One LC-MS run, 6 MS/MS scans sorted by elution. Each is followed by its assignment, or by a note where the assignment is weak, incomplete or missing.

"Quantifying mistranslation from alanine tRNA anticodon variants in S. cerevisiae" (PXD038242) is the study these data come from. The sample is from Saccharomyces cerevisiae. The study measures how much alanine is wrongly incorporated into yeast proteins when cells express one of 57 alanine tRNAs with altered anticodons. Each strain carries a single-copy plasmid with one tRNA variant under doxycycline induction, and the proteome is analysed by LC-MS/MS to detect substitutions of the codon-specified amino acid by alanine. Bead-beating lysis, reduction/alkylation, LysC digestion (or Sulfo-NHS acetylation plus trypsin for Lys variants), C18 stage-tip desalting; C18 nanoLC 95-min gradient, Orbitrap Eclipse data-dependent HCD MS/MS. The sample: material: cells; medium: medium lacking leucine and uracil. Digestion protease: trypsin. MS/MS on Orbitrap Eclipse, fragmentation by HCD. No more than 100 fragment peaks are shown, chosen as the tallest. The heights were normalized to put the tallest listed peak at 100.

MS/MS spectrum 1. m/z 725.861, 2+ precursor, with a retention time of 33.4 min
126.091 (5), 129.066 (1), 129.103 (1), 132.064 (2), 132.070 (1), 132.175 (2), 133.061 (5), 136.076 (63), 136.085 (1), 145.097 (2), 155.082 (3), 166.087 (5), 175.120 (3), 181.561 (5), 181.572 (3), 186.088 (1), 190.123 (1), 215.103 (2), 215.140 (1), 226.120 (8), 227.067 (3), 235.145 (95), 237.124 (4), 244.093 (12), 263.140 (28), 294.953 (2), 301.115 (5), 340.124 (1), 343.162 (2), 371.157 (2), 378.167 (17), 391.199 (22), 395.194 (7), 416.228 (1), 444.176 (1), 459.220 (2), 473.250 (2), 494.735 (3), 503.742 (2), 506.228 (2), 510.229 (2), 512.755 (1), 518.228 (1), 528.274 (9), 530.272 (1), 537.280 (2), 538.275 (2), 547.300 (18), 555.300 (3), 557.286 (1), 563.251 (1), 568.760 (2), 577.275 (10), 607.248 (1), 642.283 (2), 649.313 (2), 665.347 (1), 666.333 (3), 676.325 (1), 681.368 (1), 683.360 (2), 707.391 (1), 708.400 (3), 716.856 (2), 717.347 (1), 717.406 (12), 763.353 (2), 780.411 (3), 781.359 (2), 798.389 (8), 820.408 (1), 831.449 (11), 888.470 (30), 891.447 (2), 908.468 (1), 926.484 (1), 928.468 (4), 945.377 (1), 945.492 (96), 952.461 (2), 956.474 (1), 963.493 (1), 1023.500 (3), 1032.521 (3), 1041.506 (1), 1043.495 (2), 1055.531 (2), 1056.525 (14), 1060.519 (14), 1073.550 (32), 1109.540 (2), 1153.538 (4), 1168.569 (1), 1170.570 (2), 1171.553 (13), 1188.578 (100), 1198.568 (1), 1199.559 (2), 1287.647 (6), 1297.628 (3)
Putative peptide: YVDQGGNK[Acetyl]RPGAF (secure)
Bonds covered: 11 of 12
Observed mass: 1449.707 Da
Specificity: one end was not made by the enzyme
Order not shown by the fragments: P10-G11
Matched peaks:
- 126.09: immonium K(ac)-NH3
- 129.07: internal GA
- 136.08: immonium Y
- 155.08: internal PG
- 166.09: y(1)
- 186.09: internal QG
- 215.10: internal VD
- 226.12: internal PGA
- 235.15: a(2)
- 237.12: y(2)
- 244.09: internal DQ
- 263.14: b(2)
- 301.12: internal DQG
- 343.16: internal VDQ
- 378.17: b(3)
- 391.20: y(4)
- 416.23: y(7)++
- 473.25: y(9)++
- 506.23: b(4)
- 530.27: y(5)-NH3
- 537.28: y(10)++
- 547.30: y(5)
- 563.25: b(5)
- 716.86: p-H2O++
- 717.35: p-NH3++
- 717.41: y(6)
- 831.45: y(7)
- 888.47: y(8)
- 928.47: y(9)-NH3
- 945.49: y(9)
- 1032.52: a(9)
- 1043.50: b(9)-NH3
- 1056.53: y(10)-NH3
- 1060.52: b(9)
- 1073.55: y(10)
- 1170.57: y(11)-H2O
- 1171.55: y(11)-NH3
- 1188.58: y(11)
- 1287.65: y(12)

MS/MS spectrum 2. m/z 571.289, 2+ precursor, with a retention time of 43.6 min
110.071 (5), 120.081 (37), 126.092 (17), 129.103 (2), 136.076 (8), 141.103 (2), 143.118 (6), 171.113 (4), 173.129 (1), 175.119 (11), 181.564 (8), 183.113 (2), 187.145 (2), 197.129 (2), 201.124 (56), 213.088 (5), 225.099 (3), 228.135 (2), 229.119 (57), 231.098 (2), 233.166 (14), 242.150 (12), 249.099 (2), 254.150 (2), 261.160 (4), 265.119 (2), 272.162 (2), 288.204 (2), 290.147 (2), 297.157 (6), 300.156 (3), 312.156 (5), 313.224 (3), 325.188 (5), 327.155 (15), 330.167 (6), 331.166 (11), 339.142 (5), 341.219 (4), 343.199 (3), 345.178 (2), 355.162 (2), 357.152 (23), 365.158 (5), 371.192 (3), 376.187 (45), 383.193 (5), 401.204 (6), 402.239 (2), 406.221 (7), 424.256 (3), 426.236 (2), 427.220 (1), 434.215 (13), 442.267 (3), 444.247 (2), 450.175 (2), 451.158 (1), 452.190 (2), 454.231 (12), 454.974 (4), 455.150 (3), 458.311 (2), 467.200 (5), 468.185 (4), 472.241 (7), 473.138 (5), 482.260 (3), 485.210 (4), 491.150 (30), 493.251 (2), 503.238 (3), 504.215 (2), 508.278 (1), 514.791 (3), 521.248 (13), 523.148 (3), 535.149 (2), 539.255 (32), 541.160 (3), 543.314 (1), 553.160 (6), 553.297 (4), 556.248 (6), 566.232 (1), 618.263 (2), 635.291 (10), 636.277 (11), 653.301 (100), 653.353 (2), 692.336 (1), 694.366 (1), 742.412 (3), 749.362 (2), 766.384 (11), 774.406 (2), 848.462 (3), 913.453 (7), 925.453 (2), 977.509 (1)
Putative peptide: DIFIPAQHSN (secure)
Bonds covered: 6 of 9
Observed mass: 1140.563 Da
Specificity: one end was not made by the enzyme
Order not shown by the fragments: D1-I2, H8-N10
Matched peaks:
- 110.07: immonium H
- 120.08: immonium F
- 201.12: a(2)
- 225.10: internal HS
- 229.12: b(2)
- 233.17: internal IF-CO
- 261.16: internal IF
- 297.16: internal PAQ
- 327.16: y(6)++
- 339.14: y(3)-H2O
- 357.15: y(3)
- 376.19: b(3)
- 434.22: internal PAQH
- 467.20: y(4)-H2O
- 468.19: y(4)-NH3
- 485.21: y(4)
- 521.25: internal PAQHS
- 556.25: y(5)
- 635.29: y(6)-H2O
- 636.28: y(6)-NH3
- 653.30: y(6)
- 749.36: y(7)-NH3
- 766.38: y(7)
- 913.45: y(8)

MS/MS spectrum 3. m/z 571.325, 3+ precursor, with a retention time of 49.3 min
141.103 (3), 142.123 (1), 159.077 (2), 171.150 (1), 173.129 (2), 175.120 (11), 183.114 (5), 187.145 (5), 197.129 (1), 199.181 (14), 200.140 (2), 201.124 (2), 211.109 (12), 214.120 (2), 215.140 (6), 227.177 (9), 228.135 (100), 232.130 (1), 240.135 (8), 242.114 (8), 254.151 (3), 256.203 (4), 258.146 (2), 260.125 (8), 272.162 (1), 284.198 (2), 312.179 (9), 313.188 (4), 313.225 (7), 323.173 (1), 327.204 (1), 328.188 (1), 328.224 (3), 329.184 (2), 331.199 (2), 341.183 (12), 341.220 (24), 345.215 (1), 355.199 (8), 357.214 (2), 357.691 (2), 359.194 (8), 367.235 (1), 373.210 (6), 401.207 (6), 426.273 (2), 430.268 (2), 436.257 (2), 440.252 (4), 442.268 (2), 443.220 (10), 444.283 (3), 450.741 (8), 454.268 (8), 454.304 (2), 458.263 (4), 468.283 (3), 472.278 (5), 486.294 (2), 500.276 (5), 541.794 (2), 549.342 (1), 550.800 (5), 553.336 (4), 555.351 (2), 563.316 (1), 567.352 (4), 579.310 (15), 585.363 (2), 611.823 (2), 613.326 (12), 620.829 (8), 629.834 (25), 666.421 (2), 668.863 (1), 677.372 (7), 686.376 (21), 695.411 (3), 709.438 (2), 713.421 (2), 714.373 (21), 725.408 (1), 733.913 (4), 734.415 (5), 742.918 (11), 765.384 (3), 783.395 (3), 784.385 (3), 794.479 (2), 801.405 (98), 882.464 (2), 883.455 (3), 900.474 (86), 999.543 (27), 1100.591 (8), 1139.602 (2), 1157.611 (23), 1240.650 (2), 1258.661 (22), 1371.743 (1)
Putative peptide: GK[Acetyl]ILTGTVVSTK[Acetyl]MHR (probable)
Bonds covered: 13 of 14
Observed mass: 1710.953 Da
Order not shown by the fragments: G1-K2
Matched peaks:
- 159.08: internal TG
- 173.13: internal TV-CO
- 175.12: y(1)
- 183.11: internal TV-H2O
- 187.15: internal LT-CO
- 197.13: internal LT-H2O
- 199.18: internal IL-CO
- 200.14: a(2)
- 201.12: internal TV
- 211.11: b(2)-NH3
- 215.14: internal LT
- 227.18: internal IL
- 228.14: b(2)
- 240.14: internal GTV-H2O
- 242.11: internal TGT-H2O
- 254.15: internal TK[Acetyl]-H2O
- 256.20: internal K[Acetyl]I-CO
- 258.15: internal GTV
- 260.13: internal TGT
- 272.16: internal TK[Acetyl]
- 284.20: internal K[Acetyl]I
- 312.18: y(2)
- 313.23: a(3)
- 328.22: internal ILT
- 341.18: internal STK[Acetyl]-H2O
- 341.22: b(3)
- 357.21: b(7)++
- 357.69: y(5)++
- 359.19: internal STK[Acetyl]
- 373.21: internal LTGT
- 401.21: y(6)++
- 443.22: y(3)
- 450.74: y(7)++
- 454.30: b(4)
- 458.26: internal VSTK[Acetyl]
- 500.28: y(8)++
- 541.79: y(9)-H2O++
- 550.80: y(9)++
- 555.35: b(5)
- 579.31: y(10)++
- 613.33: y(4)
- 620.83: y(11)-H2O++
- 629.83: y(11)++
- 677.37: y(12)-H2O++
- 686.38: y(12)++
- 695.41: b(7)-H2O
- 713.42: b(7)
- 714.37: y(5)
- 733.91: y(13)-H2O++
- 734.42: y(13)-H2O++ isotope
- 742.92: y(13)++
- 783.40: y(6)-H2O
- 784.39: y(6)-NH3
- 794.48: b(8)-H2O
- 801.41: y(6)
- 882.46: y(7)-H2O
- 883.46: y(7)-NH3
- 900.47: y(7)
- 999.54: y(8)
- 1100.59: y(9)
- 1139.60: y(10)-H2O
- 1157.61: y(10)
- 1240.65: y(11)-H2O
- 1258.66: y(11)
- 1371.74: y(12)

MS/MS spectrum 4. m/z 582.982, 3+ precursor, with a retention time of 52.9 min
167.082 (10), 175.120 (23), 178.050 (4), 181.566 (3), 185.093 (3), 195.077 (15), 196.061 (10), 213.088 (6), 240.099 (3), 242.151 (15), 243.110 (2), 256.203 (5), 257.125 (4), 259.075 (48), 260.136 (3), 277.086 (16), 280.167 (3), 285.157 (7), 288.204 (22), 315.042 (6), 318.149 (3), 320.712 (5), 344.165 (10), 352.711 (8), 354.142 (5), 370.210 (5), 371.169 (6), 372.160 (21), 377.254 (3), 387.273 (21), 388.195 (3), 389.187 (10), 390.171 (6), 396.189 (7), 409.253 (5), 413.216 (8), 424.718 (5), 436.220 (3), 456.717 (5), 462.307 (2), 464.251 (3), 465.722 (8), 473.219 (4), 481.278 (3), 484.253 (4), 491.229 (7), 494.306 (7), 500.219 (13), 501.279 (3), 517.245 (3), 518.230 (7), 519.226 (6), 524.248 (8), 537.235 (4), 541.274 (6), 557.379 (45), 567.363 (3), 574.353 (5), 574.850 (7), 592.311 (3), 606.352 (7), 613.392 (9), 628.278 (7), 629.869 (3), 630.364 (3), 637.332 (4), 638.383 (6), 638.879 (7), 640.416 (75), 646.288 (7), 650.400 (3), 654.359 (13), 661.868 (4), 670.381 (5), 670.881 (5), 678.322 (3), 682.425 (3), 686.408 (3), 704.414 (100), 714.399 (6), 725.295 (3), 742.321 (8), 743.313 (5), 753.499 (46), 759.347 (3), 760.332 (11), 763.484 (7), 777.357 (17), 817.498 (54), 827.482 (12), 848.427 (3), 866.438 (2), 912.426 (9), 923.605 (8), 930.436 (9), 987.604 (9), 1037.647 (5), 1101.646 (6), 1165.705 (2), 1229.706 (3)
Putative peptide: EM[Oxidation]LQQNK[Succinyl]IMKVIR (uncertain); else EM[Oxidation]LQQNKIMK[Succinyl]VIR (uncertain)
Observed mass: 1745.924 Da
Matched peaks under the best match:
- 175.12: y(1)
- 213.09: b(2)-CH4SO
- 259.08: b(2)-H2O
- 277.09: b(2)
- 288.20: y(2)
- 370.21: internal LQQ
- 371.17: internal QQN
- 372.16: b(3)-H2O
- 387.27: y(3)
- 389.19: internal M[Oxidation]LQ
- 390.17: b(3)
- 484.25: internal LQQN
- 494.31: y(7)++
- 500.22: b(4)-H2O
- 517.25: internal M[Oxidation]LQQ
- 518.23: b(4)
- 628.28: b(5)-H2O
- 646.29: b(5)
- 742.32: b(6)-H2O
- 760.33: b(6)
- 987.60: y(7)
- 1101.65: y(8)
- 1229.71: y(9)

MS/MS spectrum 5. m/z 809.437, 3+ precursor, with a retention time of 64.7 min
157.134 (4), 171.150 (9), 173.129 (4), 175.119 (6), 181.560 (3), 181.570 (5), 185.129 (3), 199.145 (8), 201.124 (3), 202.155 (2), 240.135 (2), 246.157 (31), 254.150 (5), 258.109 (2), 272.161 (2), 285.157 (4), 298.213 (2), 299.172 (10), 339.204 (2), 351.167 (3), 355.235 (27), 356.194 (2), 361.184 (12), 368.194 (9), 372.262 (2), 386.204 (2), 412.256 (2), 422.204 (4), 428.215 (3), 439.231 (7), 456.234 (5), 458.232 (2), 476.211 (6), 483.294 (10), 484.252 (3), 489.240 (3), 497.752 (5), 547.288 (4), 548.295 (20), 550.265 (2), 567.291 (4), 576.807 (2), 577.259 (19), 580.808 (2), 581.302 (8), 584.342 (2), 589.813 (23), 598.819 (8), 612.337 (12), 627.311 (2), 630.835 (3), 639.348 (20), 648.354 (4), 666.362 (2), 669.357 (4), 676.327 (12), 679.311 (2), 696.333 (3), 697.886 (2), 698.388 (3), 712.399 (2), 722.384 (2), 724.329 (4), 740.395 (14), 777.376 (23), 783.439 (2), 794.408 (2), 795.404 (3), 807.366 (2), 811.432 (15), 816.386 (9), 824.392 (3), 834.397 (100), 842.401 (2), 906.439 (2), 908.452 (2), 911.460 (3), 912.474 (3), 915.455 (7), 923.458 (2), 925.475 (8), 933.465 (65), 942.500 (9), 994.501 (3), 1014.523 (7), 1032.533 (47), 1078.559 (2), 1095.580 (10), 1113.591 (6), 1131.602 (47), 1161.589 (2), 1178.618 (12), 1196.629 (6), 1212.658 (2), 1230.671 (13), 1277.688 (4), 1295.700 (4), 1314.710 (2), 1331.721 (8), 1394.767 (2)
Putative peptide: ALK[Acetyl]QEGAANK[Acetyl]TVVVVGTVTDDAR (probable)
Bonds covered: 21 of 22
Observed mass: 2425.289 Da
Order not shown by the fragments: A1-L2
Matched peaks:
- 157.13: a(2)
- 171.15: internal VV-CO
- 173.13: internal TV-CO
- 175.12: y(1)
- 185.13: b(2)
- 199.15: internal VV
- 201.12: internal TV
- 246.16: y(2)
- 254.15: internal K[Acetyl]T-H2O
- 258.11: internal QE
- 272.16: internal K[Acetyl]T
- 285.16: internal NK[Acetyl]
- 298.21: internal VVV
- 299.17: internal K[Acetyl]Q
- 355.24: b(3)
- 356.19: internal ANK[Acetyl]
- 361.18: y(3)
- 368.19: internal NK[Acetyl]T-H2O
- 386.20: internal NK[Acetyl]T
- 412.26: internal LK[Acetyl]Q
- 428.22: internal K[Acetyl]QE
- 458.23: y(9)-H2O++
- 476.21: y(4)
- 483.29: b(4)
- 548.30: b(10)++
- 577.26: y(5)
- 584.34: a(5)
- 589.81: b(11)-H2O++
- 598.82: b(11)++
- 612.34: b(5)
- 639.35: b(12)-H2O++
- 648.35: b(12)++
- 666.36: y(13)++
- 669.36: b(6)
- 676.33: y(6)
- 697.89: b(13)++
- 698.39: b(13)++ isotope
- 712.40: a(7)
- 722.38: b(7)-H2O
- 740.40: b(7)
- 777.38: y(7)
- 783.44: a(8)
- 794.41: b(8)-NH3
- 811.43: b(8)
- 816.39: y(8)-H2O
- 834.40: y(8)
- 908.45: b(9)-NH3
- 915.46: y(9)-H2O
- 925.48: b(9)
- 933.47: y(9)
- 1014.52: y(10)-H2O
- 1032.53: y(10)
- 1078.56: b(10)-NH3
- 1095.58: b(10)
- 1113.59: y(11)-H2O
- 1131.60: y(11)
- 1178.62: b(11)-H2O
- 1196.63: b(11)
- 1212.66: y(12)-H2O
- 1230.67: y(12)
- 1277.69: b(12)-H2O
- 1295.70: b(12)
- 1331.72: y(13)
- 1394.77: b(13)

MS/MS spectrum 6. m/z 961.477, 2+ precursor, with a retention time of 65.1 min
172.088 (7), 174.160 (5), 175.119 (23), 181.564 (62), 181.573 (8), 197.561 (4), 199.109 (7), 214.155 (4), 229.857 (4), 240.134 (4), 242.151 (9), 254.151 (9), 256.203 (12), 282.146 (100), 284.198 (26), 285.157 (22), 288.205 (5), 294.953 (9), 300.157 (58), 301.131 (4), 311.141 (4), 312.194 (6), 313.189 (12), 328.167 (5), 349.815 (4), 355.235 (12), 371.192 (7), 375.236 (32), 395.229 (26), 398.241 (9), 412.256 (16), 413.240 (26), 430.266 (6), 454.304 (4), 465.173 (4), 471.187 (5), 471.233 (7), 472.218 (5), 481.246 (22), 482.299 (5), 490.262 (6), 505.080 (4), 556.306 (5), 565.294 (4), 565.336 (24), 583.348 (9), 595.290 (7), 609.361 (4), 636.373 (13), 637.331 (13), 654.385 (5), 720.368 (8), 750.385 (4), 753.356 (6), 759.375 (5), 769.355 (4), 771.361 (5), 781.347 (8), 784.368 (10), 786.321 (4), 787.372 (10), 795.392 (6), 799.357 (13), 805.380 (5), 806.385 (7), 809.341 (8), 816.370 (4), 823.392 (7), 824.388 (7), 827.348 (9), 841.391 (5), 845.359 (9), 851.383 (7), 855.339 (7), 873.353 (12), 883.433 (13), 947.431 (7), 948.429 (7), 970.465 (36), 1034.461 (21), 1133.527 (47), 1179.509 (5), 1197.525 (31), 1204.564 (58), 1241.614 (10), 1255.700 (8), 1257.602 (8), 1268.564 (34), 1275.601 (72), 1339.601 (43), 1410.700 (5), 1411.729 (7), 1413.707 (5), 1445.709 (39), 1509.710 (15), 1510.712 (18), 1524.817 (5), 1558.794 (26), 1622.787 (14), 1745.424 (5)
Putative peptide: EK[Acetyl]LK[Acetyl]AAYSYM[Oxidation]FDSLR (probable)
Bonds covered: 13 of 14
Observed mass: 1920.939 Da
Order not shown by the fragments: E1-K2
Matched peaks:
- 175.12: y(1)
- 282.15: b(2)-H2O
- 288.21: y(2)
- 300.16: b(2)
- 313.19: internal K[Acetyl]AA
- 355.24: internal LK[Acetyl]A
- 375.24: y(3)
- 395.23: b(3)-H2O
- 413.24: b(3)
- 454.30: internal K[Acetyl]LK[Acetyl]
- 490.26: y(4)
- 565.34: b(4)-H2O
- 583.35: b(4)
- 636.37: b(5)-H2O
- 637.33: y(5)
- 654.39: b(5)
- 720.37: y(6)-CH4SO
- 784.37: y(6)
- 883.43: y(7)-CH4SO
- 947.43: y(7)
- 948.43: y(7) isotope
- 970.47: y(8)-CH4SO
- 1034.46: y(8)
- 1133.53: y(9)-CH4SO
- 1179.51: y(9)-H2O
- 1197.53: y(9)
- 1204.56: y(10)-CH4SO
- 1268.56: y(10)
- 1275.60: y(11)-CH4SO
- 1339.60: y(11)
- 1445.71: y(12)-CH4SO
- 1509.71: y(12)
- 1510.71: y(12) isotope
- 1558.79: y(13)-CH4SO
- 1622.79: y(13)